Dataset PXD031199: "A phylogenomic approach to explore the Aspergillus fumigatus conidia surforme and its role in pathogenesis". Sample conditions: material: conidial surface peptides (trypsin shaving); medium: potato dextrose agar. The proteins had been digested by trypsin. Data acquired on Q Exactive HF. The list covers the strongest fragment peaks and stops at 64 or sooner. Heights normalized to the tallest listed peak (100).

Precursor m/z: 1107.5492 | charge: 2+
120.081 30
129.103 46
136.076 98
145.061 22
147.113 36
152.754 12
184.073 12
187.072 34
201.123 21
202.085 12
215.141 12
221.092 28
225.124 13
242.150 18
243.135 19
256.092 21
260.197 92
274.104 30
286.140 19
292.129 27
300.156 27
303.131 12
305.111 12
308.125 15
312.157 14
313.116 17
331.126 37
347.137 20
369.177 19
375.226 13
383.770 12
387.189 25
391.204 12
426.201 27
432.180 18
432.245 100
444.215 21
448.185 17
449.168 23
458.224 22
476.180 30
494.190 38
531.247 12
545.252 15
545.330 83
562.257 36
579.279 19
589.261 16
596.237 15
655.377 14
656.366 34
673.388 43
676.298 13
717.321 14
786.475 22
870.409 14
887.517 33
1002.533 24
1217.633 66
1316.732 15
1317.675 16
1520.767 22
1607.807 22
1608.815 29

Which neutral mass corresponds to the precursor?
Evaluating 2 × (m/z − 1.00728) gives 2213.084 Da.

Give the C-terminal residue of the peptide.
Lysine (K).

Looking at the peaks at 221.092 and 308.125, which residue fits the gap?
Measured gap 87.033 versus residue mass 87.032: a match to serine (S).

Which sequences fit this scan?
YGSGELSGFVSQDTLQIGDLK - 0.99

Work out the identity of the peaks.
147.113 y1 +K, 260.197 y2 +L, 375.226 y3 +D, 432.245 y4 +G, 545.330 y5 +I, 673.388 y6 +Q, 786.475 y7 +L, 887.517 y8 +T, 1002.533 y9 +D, 1217.633 y11 +SQ, 1316.732 y12 +V, 1520.767 y14 +GF, 1607.807 y15 +S, 221.092 b2 +YG, 308.125 b3 +S, 494.190 b5 +GE, 129.103 y1-H2O, 655.377 y6-H2O, 656.366 y6-NH3, 347.137 b4-H2O, 476.180 b5-H2O, 589.261 b6-H2O, 676.298 b7-H2O, 145.061 internal GS, 187.072 internal GE, 201.123 internal LS, 215.141 internal TL, 225.124 internal EL-H2O, 242.150 internal LQ, 243.135 internal EL, 256.092 internal SGE-H2O, 274.104 internal SGE, 286.140 internal IGD, 292.129 internal SGF, 300.156 internal GEL, 313.116 internal SQD-H2O, 331.126 internal SQD, 387.189 internal SGEL, 458.224 internal QDTL, 120.081 imm(F), 136.076 imm(Y), 1608.815 y15 isotope

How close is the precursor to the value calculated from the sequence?
Calc. m/z 1107.5499, error -0.6 ppm.

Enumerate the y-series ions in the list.
y1, y2, y3, y4, y5, y6, y7, y8, y9, y11, y12, y14 and y15.

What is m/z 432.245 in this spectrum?
m/z: 432.245 | Ion: y4 | Description: the last 4 residues (GDLK), charge 1+

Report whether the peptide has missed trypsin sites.
Zero missed sites.